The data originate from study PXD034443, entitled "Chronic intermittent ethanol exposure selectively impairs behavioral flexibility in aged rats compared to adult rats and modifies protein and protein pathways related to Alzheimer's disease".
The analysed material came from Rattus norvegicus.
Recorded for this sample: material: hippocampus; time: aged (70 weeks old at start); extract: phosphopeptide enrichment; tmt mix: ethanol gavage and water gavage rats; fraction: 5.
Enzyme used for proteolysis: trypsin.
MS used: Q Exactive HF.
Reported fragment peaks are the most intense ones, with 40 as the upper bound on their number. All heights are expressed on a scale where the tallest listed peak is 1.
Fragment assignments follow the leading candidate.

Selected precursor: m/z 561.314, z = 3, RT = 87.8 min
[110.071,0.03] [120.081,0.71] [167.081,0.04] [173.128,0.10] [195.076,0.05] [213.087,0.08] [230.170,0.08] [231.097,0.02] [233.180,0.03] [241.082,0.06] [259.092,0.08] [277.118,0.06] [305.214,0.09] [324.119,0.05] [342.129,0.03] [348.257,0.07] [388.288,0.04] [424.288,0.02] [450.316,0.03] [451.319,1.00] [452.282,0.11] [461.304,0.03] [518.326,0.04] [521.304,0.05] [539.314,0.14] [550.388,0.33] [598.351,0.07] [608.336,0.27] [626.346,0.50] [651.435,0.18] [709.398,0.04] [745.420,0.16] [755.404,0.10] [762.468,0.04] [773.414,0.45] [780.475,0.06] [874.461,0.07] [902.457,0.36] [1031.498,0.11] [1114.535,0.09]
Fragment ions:
451.319: y1
120.081: imm. F
626.346: b3
773.414: b4
902.457: b5
550.388: y2
608.336: b3-H2O
651.435: y3
745.420: a4
539.314: b2
452.282: b1
1031.498: b6
755.404: b4-H2O
1114.535: b7-H2O
305.214: tag ion
213.087: ET-H2O internal
259.092: EE internal
598.351: a3
874.461: a5
277.118: FE internal
241.082: EE-H2O internal
780.475: y4
521.304: b2-H2O
762.468: y4-H2O
424.288: a1
231.097: ET internal
Sequences that fit:
1. (tmtpro)-FSSFEETVK(tmtpro) | high
Formula: C65[13C]14H122N12[15N]4O23; Share of listed intensity explained: 89%; Bond coverage: 8 of 8; Neutral mass: 1680.920 Da